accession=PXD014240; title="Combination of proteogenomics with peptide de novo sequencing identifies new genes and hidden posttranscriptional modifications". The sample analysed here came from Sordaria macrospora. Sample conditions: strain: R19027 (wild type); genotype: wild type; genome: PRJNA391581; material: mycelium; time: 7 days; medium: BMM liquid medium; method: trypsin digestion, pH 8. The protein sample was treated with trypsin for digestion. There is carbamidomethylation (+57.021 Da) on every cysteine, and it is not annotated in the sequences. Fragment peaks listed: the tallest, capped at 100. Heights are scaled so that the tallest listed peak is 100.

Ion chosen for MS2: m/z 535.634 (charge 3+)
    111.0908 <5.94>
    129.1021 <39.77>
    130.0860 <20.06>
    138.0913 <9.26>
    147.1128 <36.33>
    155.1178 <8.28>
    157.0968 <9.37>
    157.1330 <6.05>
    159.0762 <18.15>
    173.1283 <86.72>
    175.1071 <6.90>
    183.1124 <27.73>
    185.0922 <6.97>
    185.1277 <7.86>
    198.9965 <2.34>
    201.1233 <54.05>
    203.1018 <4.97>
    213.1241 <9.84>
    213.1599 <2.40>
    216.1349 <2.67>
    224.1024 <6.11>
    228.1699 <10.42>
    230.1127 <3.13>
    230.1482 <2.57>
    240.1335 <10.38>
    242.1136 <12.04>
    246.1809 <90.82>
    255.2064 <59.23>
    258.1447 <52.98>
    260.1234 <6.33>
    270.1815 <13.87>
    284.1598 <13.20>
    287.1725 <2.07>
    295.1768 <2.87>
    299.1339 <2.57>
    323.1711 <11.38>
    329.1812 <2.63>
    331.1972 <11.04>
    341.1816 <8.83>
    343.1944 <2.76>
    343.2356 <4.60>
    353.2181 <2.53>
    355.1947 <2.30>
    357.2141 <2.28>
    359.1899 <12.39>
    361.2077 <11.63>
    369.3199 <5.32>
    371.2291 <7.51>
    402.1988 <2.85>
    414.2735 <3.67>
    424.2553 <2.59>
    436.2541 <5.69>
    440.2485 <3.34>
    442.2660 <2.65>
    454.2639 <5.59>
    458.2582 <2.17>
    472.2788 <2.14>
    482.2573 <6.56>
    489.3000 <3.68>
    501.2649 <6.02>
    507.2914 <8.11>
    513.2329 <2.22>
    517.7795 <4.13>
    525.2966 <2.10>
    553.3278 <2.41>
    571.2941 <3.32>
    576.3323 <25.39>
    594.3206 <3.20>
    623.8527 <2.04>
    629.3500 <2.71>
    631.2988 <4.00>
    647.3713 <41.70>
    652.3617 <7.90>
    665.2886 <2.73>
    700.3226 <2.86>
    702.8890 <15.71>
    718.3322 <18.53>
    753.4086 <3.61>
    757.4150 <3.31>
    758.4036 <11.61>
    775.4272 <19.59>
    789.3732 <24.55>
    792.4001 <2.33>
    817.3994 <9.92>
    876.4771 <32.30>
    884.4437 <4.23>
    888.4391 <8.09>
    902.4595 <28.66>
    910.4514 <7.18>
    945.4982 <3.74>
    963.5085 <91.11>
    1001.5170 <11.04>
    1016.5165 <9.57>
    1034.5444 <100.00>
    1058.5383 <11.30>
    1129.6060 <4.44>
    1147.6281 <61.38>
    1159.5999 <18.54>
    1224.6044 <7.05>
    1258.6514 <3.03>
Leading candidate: VTTGVLASTQASKDVK
Confidence in the match: firm
Modified residues: none; Elemental formula: C68H121N19O25; Share of listed intensity explained: 74%; Bond coverage: 15 of 15; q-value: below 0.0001; Source protein: ABC transporter domain-containing protein (SMACR_05099, A0A8S8ZWU8); Residues: 67-82; Protein's organism: Sordaria macrospora; Precursor neutral mass: 1603.880 Da; Order not shown by the fragments: none
Labelled peaks: y1-H2O at 129.1021, y1-NH3 at 130.0860, y1 at 147.1128, int(GV) at 157.0968, int(LA-CO) at 157.1330, int(TG) at 159.0762, a2 at 173.1283, int(TT-CO) at 175.1071, b2-H2O at 183.1124, int(TT-H2O) at 185.0922, int(LA) at 185.1277, b2 at 201.1233, int(TT) at 203.1018, int(VL) at 213.1599, int(SK) at 216.1349, y2-H2O at 228.1699, int(TQ) at 230.1127, int(TGV-H2O) at 240.1335, int(TTG-H2O) at 242.1136, y2 at 246.1809, int(TGV) at 258.1447, int(TTG) at 260.1234, int(GVL) at 270.1815, b3-H2O at 284.1598, int(ASK) at 287.1725, a4 at 331.1972, b4-H2O at 341.1816, y3-H2O at 343.1944, b4 at 359.1899, y3 at 361.2077, int(TGVL) at 371.2291, int(ASKD) at 402.1988, b5-H2O at 440.2485, b5 at 458.2582, y4-NH3 at 472.2788, y9^2+ at 482.2573, y4 at 489.3000, y10^2+ at 517.7795, b6-H2O at 553.3278, y5 at 576.3323, y12^2+ at 623.8527, y6 at 647.3713, y13^2+ at 652.3617, y14^2+ at 702.8890, y15^2+ at 753.4086, y7-H2O at 757.4150, y7-NH3 at 758.4036, y7 at 775.4272, y8 at 876.4771, y9-H2O at 945.4982, y9 at 963.5085, y10 at 1034.5444, y11-H2O at 1129.6060, y11 at 1147.6281